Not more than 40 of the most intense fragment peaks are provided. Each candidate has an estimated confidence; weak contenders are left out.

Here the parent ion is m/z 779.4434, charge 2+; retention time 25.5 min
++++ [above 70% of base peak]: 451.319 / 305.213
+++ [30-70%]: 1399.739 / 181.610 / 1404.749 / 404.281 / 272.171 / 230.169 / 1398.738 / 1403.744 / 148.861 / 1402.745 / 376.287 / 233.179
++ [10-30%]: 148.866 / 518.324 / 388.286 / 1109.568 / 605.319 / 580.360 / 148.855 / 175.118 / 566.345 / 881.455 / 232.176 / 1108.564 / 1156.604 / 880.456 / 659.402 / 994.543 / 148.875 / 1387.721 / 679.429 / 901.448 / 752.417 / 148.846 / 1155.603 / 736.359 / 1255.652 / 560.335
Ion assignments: 451.319 (y1+) | 566.345 (y2+) | 679.429 (y3+) | 404.281 (b1+) | 518.324 (b2+) | 376.287 (a1+) | 305.213 (tag ion)
Match: [TMTpro]-VNMTELDK[TMTpro] (prob. 0.98)
Elemental formula: C55[13C]14H118N12[15N]4O21S
Calculated monoisotopic mass: 1556.8729 Da
Share of listed intensity explained: 26%
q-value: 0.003
Protein: Disheveled-associated activator of morphogenesis 1 (DAAM1, Q9Y4D1)
Protein's organism: Homo sapiens
Neutral mass: 1556.872 Da

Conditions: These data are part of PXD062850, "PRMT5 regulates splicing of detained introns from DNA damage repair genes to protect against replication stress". The sample analysed here came from Homo sapiens. The proteins underwent trypsin digestion. MS/MS on Orbitrap Eclipse, fragmentation by HCD.